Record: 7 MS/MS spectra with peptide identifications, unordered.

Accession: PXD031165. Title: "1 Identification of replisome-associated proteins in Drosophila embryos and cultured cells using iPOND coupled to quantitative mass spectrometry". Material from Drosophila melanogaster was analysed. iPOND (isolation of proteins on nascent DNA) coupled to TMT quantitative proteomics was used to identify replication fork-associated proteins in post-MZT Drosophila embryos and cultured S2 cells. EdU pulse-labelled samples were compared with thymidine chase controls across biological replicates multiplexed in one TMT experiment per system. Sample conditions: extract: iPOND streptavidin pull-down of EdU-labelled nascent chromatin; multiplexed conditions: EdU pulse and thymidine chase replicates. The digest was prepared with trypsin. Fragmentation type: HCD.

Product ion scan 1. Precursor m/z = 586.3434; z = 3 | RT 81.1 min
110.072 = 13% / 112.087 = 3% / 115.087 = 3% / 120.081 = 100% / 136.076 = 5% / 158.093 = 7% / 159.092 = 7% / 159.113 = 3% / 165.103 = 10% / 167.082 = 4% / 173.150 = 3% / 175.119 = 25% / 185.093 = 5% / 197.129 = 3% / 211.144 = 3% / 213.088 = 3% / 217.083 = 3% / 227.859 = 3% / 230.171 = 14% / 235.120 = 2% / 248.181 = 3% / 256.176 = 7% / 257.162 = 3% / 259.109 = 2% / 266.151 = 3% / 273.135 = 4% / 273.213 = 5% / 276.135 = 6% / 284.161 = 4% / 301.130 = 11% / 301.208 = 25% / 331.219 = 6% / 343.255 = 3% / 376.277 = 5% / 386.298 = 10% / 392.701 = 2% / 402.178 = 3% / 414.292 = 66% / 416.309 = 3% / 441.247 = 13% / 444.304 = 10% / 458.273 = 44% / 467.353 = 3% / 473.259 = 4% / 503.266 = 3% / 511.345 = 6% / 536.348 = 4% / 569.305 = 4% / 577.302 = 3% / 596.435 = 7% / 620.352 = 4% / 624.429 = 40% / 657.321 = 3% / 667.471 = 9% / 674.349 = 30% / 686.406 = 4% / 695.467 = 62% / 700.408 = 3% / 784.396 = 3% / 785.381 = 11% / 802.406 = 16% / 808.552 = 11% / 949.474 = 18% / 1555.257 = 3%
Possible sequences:
* (tmt)-AIPLAIFQSEPSVR | 99%
Chemical formula: C78[13C]4H134N19[15N]O22
Matched intensity: 81%
Bond coverage: 10 of 13
Ions assigned:
imm. R-NH3 112.087
imm. F 120.081
y1-NH3 158.093
int. PS-H2O 167.082
y1 175.119
int. PS 185.093
int. IP 211.144
int. SE 217.083
cleaved tag 230.171
y2-H2O 256.176
y2-NH3 257.162
int. PSV-H2O 266.151
a1 273.213
int. FQ 276.135
int. PSV 284.161
b1 301.208
a2 386.298
y7-H2O^2+ 392.701
b2 414.292
y4-NH3 441.247
y4 458.273
b3 511.345
y5-H2O 569.305
a4 596.435
b4 624.429
y6-NH3 657.321
a5 667.471
y6 674.349
b5 695.467
y7-H2O 784.396
y7-NH3 785.381
y7 802.406
b6 808.552
y8 949.474

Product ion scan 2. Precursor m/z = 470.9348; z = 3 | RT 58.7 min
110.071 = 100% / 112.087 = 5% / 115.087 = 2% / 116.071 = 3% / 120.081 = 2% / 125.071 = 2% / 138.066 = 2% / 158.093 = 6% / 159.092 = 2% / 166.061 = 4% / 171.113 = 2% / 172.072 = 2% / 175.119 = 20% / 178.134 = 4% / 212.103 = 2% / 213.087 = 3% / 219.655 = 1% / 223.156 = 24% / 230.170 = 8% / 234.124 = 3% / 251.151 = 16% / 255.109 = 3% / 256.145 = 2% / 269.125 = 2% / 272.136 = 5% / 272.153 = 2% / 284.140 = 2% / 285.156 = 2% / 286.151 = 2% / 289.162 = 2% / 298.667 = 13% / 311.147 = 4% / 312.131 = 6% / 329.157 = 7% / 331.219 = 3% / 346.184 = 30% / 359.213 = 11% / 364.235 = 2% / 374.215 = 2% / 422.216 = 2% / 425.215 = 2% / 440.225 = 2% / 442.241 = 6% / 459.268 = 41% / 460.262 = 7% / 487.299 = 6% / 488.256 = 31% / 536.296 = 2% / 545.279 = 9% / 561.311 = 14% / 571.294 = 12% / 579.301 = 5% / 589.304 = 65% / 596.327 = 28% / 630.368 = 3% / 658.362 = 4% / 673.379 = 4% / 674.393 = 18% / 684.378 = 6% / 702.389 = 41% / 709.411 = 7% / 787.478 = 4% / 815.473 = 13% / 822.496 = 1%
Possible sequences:
* (tmt)-EETLIHIGNR | 99%
Chemical formula: C58[13C]4H104N17[15N]O19
Matched intensity: 87%
Bond coverage: 9 of 9
Ions assigned:
imm. H 110.071
imm. R-NH3 112.087
y1-NH3 158.093
int. IG 171.113
int. GN 172.072
y1 175.119
int. IH-CO 223.156
cleaved tag 230.170
int. IH 251.151
y2-NH3 272.136
int. IGN 285.156
y2 289.162
y5^2+ 298.667
y3-NH3 329.157
a1 331.219
y3 346.184
b1 359.213
int. LIH 364.235
int. HIGN 422.216
y4-NH3 442.241
y4 459.268
a2 460.262
b2 488.256
a3 561.311
b3-H2O 571.294
y5-NH3 579.301
b3 589.304
y5 596.327
a4 674.393
b4-H2O 684.378
b4 702.389
y6 709.411
a5 787.478
b5 815.473
y7 822.496

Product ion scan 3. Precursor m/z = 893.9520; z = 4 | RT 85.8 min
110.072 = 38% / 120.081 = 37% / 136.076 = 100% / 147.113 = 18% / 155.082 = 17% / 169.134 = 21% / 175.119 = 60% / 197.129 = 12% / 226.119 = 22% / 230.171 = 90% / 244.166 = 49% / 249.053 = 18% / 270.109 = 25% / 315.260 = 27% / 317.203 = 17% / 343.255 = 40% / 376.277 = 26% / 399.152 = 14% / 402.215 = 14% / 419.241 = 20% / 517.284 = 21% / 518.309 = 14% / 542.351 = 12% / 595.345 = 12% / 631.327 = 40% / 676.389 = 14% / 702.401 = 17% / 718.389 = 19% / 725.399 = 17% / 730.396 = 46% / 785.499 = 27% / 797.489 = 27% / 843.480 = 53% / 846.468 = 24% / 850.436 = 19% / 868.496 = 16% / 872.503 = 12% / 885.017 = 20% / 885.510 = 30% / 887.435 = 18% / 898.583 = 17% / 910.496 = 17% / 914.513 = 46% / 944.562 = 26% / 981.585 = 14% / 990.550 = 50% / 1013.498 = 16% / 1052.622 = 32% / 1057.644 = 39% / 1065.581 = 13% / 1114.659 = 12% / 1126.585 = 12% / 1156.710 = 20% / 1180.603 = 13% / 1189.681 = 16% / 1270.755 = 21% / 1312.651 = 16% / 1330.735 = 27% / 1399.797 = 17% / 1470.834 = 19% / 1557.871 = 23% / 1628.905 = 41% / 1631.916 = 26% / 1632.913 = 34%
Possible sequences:
* (tmt)-IPVEEALAHPYLEQYYDPGDEPVAEVPFR | 99%
Chemical formula: C163[13C]4H243N36[15N]O50
Matched intensity: 42%
Bond coverage: 14 of 28
Ions assigned:
imm. H 110.072
imm. F 120.081
imm. Y 136.076
y1 175.119
cleaved tag 230.171
int. DPG 270.109
a1 315.260
b1 343.255
int. PGDE 399.152
y3-NH3 402.215
y3 419.241
y4 518.309
b9^2+ 595.345
y6 718.389
b11^2+ 725.399
b13^2+ 846.468
b6 868.496
b14^2+ 910.496
y8 914.513
b7 981.585
b8 1052.622
b9 1189.681
y12 1312.651

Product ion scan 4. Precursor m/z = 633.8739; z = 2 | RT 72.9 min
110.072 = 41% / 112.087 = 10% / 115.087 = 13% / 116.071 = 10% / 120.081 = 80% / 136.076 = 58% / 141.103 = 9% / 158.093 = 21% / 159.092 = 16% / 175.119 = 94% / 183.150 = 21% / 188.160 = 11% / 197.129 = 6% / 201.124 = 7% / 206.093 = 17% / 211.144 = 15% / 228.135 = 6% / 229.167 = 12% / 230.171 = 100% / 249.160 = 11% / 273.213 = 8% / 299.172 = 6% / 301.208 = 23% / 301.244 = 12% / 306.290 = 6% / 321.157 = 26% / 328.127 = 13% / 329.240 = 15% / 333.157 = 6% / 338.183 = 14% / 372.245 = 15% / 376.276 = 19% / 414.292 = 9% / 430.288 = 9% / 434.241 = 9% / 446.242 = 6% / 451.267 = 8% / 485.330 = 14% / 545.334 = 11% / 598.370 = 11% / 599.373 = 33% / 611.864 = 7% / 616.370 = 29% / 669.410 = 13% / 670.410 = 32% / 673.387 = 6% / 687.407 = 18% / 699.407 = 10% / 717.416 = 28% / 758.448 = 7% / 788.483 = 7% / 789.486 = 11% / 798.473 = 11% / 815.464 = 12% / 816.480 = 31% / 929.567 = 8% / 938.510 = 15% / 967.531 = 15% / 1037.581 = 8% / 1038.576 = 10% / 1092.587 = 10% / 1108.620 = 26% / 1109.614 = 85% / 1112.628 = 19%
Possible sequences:
* (tmt)-VTWTVLYR | 99%
Chemical formula: C58[13C]4H96N13[15N]O14
Matched intensity: 42%
Bond coverage: 7 of 7
Ions assigned:
imm. R-NH3 112.087
imm. Y 136.076
y1-NH3 158.093
imm. W 159.092
y1 175.119
cleaved tag 230.171
a1 301.244
y2-NH3 321.157
b1 329.240
y2 338.183
b2 430.288
y3-NH3 434.241
y3 451.267
b3 616.370
b4-H2O 699.407
b4 717.416
a5 788.483
b5-H2O 798.473
b5 816.480
b6 929.567
y7 938.510

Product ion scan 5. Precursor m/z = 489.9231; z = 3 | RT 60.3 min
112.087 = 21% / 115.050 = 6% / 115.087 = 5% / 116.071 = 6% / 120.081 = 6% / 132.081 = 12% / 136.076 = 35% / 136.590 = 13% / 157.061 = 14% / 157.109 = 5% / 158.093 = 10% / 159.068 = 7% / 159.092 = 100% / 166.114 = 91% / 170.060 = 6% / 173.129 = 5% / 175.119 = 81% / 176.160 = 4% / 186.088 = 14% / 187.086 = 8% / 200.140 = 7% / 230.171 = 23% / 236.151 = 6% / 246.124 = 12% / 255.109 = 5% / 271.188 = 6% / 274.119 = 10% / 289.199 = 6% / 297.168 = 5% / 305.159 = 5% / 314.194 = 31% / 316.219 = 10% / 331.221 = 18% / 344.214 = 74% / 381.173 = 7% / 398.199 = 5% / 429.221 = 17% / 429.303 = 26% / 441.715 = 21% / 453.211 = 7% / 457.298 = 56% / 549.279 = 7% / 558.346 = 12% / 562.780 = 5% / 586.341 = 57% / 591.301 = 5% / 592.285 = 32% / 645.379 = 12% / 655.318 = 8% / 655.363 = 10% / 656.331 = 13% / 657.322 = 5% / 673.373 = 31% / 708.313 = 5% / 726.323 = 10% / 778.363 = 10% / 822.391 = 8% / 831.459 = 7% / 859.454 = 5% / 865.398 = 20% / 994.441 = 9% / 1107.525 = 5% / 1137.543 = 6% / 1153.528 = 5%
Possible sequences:
* (tmt)-NLESWYDRR | 99%
Chemical formula: C62[13C]4H99N18[15N]O19
Matched intensity: 80%
Bond coverage: 7 of 8
Ions assigned:
imm. R-NH3 112.087
imm. Y 136.076
y1-H2O 157.109
y1-NH3 158.093
imm. W 159.092
y2^2+ 166.114
y1 175.119
cleaved tag 230.171
int. SW-CO 246.124
int. SW 274.119
y4^2+ 305.159
y2-NH3 314.194
a1 316.219
y2 331.221
b1 344.214
y5^2+ 398.199
y3-NH3 429.221
a2 429.303
y6^2+ 441.715
b2 457.298
a3 558.346
y8^2+ 562.780
b3 586.341
y4-H2O 591.301
y4-NH3 592.285
a4 645.379
b4-H2O 655.363
b4 673.373
y5-NH3 778.363
a5 831.459
b5 859.454
y6-NH3 865.398
y7-NH3 994.441
y8-NH3 1107.525
b7 1137.543

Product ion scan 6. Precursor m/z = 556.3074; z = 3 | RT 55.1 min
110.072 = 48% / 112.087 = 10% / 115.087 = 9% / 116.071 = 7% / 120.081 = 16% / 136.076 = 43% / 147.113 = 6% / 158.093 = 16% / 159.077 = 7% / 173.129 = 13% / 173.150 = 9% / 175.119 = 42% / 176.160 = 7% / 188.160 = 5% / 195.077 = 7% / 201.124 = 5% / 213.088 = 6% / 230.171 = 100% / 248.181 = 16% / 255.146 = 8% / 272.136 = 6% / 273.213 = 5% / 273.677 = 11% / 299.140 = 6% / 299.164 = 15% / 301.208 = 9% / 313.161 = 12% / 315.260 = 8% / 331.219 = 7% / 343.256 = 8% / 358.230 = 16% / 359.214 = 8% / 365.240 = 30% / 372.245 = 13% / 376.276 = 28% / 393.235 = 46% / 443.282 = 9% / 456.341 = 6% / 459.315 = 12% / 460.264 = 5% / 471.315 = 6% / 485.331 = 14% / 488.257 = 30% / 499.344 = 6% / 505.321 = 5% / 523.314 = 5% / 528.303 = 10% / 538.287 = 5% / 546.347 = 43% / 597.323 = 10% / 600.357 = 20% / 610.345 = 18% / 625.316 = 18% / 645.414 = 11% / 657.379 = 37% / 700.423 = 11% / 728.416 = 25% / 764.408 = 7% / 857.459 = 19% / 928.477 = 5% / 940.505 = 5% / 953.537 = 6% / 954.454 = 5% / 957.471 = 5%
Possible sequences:
* (tmt)-AAIDGAETVSM(ox)K(tmt) | 99%
Chemical formula: C65[13C]8H125N15[15N]2O24S
Matched intensity: 39%
Bond coverage: 10 of 11
Ions assigned:
cleaved tag 230.171
a1 273.213
b1 301.208
b2 372.245
y1 376.276
y2-CH4SO 459.315
b3 485.331
y2 523.314
y3-CH4SO 546.347
b4 600.357
y3 610.345
y4-CH4SO 645.414
b5 657.379
a6 700.423
b6 728.416
b7 857.459
b8-H2O 940.505

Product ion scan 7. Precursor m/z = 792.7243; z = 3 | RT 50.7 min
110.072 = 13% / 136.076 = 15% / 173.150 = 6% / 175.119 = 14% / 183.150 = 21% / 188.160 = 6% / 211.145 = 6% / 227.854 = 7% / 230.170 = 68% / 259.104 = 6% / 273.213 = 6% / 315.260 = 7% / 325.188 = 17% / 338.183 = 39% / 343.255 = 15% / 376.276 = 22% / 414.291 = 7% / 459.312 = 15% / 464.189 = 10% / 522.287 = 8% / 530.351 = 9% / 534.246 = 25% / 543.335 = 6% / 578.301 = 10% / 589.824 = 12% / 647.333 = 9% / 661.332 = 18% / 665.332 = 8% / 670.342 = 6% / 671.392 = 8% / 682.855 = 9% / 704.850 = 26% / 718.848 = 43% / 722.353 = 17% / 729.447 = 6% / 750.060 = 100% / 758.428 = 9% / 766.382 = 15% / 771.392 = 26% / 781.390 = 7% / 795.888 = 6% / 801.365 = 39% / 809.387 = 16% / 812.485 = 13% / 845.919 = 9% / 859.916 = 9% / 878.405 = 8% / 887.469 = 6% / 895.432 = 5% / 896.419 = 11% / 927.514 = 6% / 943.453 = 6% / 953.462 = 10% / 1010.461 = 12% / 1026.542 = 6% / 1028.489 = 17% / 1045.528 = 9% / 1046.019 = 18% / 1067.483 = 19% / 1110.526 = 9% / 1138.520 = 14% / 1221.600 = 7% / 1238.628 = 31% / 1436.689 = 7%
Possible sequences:
* (tmt)-LAEQSERYDDM(ox)AQAM(ox)K(tmt) | 98%
Chemical formula: C93[13C]8H164N24[15N]2O35S2
Matched intensity: 35%
Bond coverage: 10 of 15
Ions assigned:
imm. Y 136.076
cleaved tag 230.170
a1 315.260
b1 343.255
y1 376.276
b2 414.291
y2-CH4SO 459.312
b7^2+ 522.287
y3-CH4SO 530.351
b3 543.335
b9^2+ 661.332
b4 671.392
b10^2+ 718.848
y5-CH4SO 729.447
b5 758.428
precursor-CH4SO^3+ 771.392
y11-NH3^2+ 801.365
b6 887.469
b7-NH3 1026.542
b10 1436.689
Probably co-isolated: (tmt)-SSSSSGSSNGAPINLPNHDYR (3+, m/z 792.72): y1 175.119, y2 338.183, b4 578.301, b5 665.332, b6 722.353, b7 809.387, b8 896.419, b9 1010.461, y8 1028.489, b10 1067.483, b11 1138.520, y10 1238.628